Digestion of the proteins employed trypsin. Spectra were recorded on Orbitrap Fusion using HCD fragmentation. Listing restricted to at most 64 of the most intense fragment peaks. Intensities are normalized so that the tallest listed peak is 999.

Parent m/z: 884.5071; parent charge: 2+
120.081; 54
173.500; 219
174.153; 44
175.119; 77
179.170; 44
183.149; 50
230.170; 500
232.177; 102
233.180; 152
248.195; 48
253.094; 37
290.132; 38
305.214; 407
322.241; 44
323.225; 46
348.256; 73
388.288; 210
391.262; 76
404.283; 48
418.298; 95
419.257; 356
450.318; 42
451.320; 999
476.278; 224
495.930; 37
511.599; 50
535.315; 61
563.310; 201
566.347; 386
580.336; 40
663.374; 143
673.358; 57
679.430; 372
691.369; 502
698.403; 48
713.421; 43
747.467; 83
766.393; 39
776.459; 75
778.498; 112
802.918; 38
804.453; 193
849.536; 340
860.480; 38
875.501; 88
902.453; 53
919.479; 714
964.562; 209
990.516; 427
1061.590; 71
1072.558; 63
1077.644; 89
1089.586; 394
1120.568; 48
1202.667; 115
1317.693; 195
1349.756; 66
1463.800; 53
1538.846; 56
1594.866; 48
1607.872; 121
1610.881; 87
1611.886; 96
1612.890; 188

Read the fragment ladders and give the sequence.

Precursor m/z = 884.5071, charge = 2+, neutral mass = 1767.000 Da.

y-ion series, C-terminus onward, starting at 19.018 (water plus a proton):
y1 451.320: +432.302 = K(+304.21)
y2 566.347: +115.027 = D
y3 679.430: +113.083 = L/I
y4 778.498: +99.068 = V
y5 849.536: +71.038 = A
y6 964.562: +115.026 = D
y7 1077.644: +113.082 = L/I
y? 1349.756: +272.112 = residues not identified by this step
Step from the last y ion to MH+: 418.25 = N with the terminal +304.21

Stepping through the b ions from the N-terminus, beginning from a proton (1.007):
b1 419.257: +418.250 = N with the terminal +304.21
b2 476.278: +57.021 = G
b3 563.310: +87.032 = S
b4 691.369: +128.059 = Q
b5 804.453: +113.084 = L/I
b6 919.479: +115.026 = D
b7 990.516: +71.037 = A
b8 1089.586: +99.070 = V
b9 1202.667: +113.081 = L/I
b10 1317.693: +115.026 = D
What is left from the last b ion to MH+ less water: 432.30 = K(+304.21)

With a calculated mass of 1767.002 Da, [TMTpro]-NGSQIDAVLDK[TMTpro] is the matched peptide. Note that the steps do not separate L from I.

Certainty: 0.99
Labelled peaks:
mz,ion
305.214,whole tag
391.262,a1
419.257,b1
451.320,y1
476.278,b2
535.315,a3
563.310,b3
566.347,y2
663.374,a4
673.358,b4-18
679.430,y3
691.369,b4
776.459,a5
778.498,y4
804.453,b5
849.536,y5
875.501,parent-18(2+)
902.453,b6-17
919.479,b6
964.562,y6
990.516,b7
1061.590,a8
1072.558,b8-17
1077.644,y7
1089.586,b8
1202.667,b9
1317.693,b10
1349.756,y10